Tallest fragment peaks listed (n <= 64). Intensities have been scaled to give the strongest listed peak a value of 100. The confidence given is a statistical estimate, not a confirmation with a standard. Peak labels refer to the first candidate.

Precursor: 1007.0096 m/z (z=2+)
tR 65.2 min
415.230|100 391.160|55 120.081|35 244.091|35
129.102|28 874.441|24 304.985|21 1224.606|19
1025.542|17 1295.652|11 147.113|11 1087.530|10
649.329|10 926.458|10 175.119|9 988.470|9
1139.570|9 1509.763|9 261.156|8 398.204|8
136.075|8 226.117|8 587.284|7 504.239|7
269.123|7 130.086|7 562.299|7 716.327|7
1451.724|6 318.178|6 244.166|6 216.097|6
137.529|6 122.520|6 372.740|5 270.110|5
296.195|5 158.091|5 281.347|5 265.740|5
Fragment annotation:
y1 +K	147.113
y2 +N	261.156
y3 +G	318.178
y4 +P	415.230
y5 +F	562.299
y6 +S	649.329
y8 +PQ	874.441
y9 +N	988.470
y11 +HV	1224.606
y12 +A	1295.652
y14 +TL	1509.763
b2 +NE	244.091
b3 +F	391.160
b4 +I	504.239
b8	926.458
b9 +V	1025.542
b10 +N	1139.570
b13 +PQS	1451.724
y1-18	129.102
y1-17	130.086
y4-17	398.204
b5-18	587.284
a2	216.097
int PQ	226.117
int PGN	269.123
imm. F	120.081
Proposed sequence: NEFITLAHVNPQSFPGNK
Probability: 99%
Modified residues: none
Mass error: -3.4 ppm
Bonds covered: 14 of 17
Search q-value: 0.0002
Species: Mus musculus
Precursor neutral mass: 2012.005 Da
Order taken from the database: N1-E2, T5-L6, P11-Q12

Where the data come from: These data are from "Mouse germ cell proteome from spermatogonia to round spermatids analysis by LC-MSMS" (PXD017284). The sample derives from Mus musculus. Proteins were cut into peptides with trypsin. Peptides were fragmented with HCD and the spectra were recorded on Q Exactive HF.